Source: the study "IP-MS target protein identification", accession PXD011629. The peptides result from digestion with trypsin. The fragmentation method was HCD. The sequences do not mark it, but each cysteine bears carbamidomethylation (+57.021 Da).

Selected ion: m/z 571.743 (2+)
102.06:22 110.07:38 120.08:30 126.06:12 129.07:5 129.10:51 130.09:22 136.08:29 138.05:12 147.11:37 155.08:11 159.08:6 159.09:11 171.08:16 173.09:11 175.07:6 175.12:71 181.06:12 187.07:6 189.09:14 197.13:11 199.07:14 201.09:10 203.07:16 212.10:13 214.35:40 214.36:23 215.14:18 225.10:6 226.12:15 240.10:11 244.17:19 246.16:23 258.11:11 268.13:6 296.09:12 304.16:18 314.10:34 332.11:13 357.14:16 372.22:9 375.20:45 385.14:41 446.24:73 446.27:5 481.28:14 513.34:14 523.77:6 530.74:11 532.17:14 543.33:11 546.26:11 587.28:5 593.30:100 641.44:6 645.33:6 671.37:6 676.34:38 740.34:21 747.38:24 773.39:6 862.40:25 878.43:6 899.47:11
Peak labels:
  175.12 y1 +R
  304.16 y2 +E
  375.20 y3 +A
  446.24 y4 +A
  593.30 y5 +F
  740.34 y6 +M[Oxidation]
  332.11 b3 +ESD
  676.34 y6-CH4SO
  747.38 y7-CH4SO
  862.40 y8-CH4SO
  199.07 b2-H2O
  314.10 b3-H2O
  385.14 b4-H2O
  532.17 b5-H2O
  102.06 a1
  189.09 a2
  159.08 internal DA-CO
  173.09 internal AE-CO
  175.07 internal SD-CO
  187.07 internal DA
  201.09 internal AE
  203.07 internal SD
  120.08 imm F
First choice: ESDAM[Oxidation]FAAER
Reliability: firm, 99%
Runners-up: none in contention
Modified residues: oxidation on M5
Formula: C46H71N13O19S
Bond coverage: 7 of 9
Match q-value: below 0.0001
Observed mass: 1141.471 Da